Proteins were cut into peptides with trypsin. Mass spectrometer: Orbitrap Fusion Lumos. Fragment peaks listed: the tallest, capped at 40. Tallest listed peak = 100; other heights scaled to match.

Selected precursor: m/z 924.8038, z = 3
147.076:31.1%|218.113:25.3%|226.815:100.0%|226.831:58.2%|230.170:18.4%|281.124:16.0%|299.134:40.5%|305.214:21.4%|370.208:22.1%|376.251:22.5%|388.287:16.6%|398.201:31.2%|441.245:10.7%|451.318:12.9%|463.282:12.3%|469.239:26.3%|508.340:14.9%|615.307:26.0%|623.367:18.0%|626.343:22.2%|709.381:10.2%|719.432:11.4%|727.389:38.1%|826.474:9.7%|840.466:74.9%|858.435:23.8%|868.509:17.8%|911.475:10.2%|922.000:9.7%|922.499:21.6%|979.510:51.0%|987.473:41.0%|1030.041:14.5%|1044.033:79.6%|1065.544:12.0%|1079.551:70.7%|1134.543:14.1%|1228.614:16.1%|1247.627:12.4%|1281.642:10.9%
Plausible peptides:
  [+304.2071]-ASYTMEFLK[+304.2071]YDEAPSNVAQ	very strong
Elemental formula: C112[13C]14H192N24[15N]4O39S
Calculated mass: 2771.3973 Da
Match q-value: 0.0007
Precursor neutral mass: 2771.390 Da
Order not fixed by the main ion series: P14-N16
Annotation:
147.076	y1
218.113	y2
281.124	int. PSN-H2O
299.134	int. PSN
305.214	cleaved tag
376.251	b1
398.201	int. PSNV
463.282	b2
469.239	int. PSNVA
615.307	y6
626.343	b3
709.381	b4-H2O
727.389	b4
840.466	b9^2
858.435	b5
922.000	b10^2
979.510	b11^2
987.473	b6
1044.033	b12^2
1079.551	b13^2
1134.543	b7
1228.614	b16^2
1247.627	b8